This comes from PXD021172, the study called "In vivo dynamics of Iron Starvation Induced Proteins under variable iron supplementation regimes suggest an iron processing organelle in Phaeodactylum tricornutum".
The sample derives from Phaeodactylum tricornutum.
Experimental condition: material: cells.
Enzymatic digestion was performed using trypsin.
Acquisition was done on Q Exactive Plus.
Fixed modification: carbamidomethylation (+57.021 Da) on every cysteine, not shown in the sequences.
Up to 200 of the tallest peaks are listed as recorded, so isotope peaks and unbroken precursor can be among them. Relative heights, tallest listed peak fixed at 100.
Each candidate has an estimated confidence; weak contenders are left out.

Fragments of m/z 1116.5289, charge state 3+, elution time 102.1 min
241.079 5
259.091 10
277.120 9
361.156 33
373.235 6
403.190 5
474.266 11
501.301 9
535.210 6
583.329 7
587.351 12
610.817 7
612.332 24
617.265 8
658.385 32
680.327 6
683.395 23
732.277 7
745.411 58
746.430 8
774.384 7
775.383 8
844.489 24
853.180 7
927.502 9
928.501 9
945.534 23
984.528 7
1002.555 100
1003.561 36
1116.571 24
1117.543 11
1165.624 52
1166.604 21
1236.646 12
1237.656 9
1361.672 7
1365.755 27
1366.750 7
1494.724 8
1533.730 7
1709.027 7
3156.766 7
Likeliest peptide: LLEQQPFADADDSFFEEEAYGTVSALLGER - 90%
Molecular formula: C149H219N35O53
Theoretical neutral mass: 3346.5517 Da
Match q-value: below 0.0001
Protein: Uncharacterized protein (PTTT1_LOCUS4920, A0A8J9SYN3)
Protein positions: 1-30
Organism: Phaeodactylum tricornutum
Neutral mass: 3346.565 Da
Stretches of unproven order: L1-Q5, P6-A8, D9-E16, L27-R30
Peak assignments: y10 = 1002.555, y7 = 745.411, y11 = 1165.624, y10+i = 1003.561, y6 = 658.385, y8 = 844.489, b5 = 612.332, y9 = 945.534, y12 = 1236.646, y5 = 587.351, y4 = 474.266, int. EE = 259.091, b8 = 927.502, int. FE = 277.120, b8+i = 928.501, y12+i = 1237.656, y14 = 1494.724, y10-18 = 984.528, int. EE-18 = 241.079